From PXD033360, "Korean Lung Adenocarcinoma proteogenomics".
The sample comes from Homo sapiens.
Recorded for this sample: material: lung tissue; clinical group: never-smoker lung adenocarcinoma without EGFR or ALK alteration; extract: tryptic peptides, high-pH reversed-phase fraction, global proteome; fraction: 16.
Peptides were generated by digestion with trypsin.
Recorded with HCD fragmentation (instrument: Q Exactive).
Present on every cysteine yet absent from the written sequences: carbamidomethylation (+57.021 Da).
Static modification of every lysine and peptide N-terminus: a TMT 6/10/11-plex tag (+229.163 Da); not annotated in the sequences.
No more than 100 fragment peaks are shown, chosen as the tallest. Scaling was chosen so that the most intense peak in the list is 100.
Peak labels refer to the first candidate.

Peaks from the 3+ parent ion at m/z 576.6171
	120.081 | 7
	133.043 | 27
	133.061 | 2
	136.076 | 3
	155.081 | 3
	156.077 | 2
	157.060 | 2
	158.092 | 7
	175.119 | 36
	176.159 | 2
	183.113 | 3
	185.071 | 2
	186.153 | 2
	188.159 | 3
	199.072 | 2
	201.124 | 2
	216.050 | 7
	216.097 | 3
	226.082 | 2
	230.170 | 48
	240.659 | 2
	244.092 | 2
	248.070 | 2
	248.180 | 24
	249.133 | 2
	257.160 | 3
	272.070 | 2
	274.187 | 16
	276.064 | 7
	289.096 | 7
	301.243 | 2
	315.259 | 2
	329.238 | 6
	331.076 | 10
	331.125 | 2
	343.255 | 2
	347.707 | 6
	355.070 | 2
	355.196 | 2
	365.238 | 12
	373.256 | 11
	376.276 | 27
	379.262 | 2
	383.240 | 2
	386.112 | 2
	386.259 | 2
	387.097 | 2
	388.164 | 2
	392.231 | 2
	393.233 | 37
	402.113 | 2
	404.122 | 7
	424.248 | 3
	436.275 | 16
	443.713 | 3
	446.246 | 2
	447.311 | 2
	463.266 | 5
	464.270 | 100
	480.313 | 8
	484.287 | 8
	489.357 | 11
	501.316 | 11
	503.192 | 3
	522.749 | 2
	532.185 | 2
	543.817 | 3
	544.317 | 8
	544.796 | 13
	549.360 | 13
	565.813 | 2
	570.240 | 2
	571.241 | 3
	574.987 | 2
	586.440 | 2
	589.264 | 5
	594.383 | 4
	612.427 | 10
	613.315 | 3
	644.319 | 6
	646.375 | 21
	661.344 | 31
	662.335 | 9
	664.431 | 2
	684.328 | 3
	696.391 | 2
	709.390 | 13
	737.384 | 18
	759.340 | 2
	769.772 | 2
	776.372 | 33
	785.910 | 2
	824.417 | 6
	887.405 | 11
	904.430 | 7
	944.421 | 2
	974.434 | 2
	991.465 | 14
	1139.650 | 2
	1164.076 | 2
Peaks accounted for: 175.119: y1 +R | 274.187: y2 +V | 373.256: y3 +V | 501.316: y4 +Q | 661.344: y5 +C | 776.372: y6 +D | 904.430: y7 +Q | 991.465: y8 +S | 393.233: b1 +Y | 464.270: b2 +A | 737.384: b4 +LC | 824.417: b5 +S | 158.092: y1-NH3 | 257.160: y2-NH3 | 484.287: y4-NH3 | 644.319: y5-NH3 | 759.340: y6-NH3 | 887.405: y7-NH3 | 443.713: y7-H2O^2+ | 974.434: y8-NH3 | 365.238: a1 | 436.275: a2 | 549.360: a3 | 709.390: a4 | 216.097: int(SQ) | 244.092: int(QD) | 248.070: int(CS) | 276.064: int(DC) | 289.096: int(CQ) | 331.125: int(SQD) | 388.164: int(CQV) | 404.122: int(QDC) | 503.192: int(DCQV) | 532.185: int(QDCQ) | 133.043: imm(C(cam)) | 136.076: imm(Y) | 230.170: intact tag
What it could be: {"YALCSQDCQVVR": "near certain"}
Calculated monoisotopic mass: 1726.8334 Da
Mass error: -2.3 ppm
Backbone bonds with an ion: 10 of 11
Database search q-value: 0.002
From protein: Mucin-5AC (MUC5AC, P98088)
Location: 4809-4820
Protein's organism: Homo sapiens
Precursor neutral mass: 1726.829 Da
Cleavage: one end was not made by the enzyme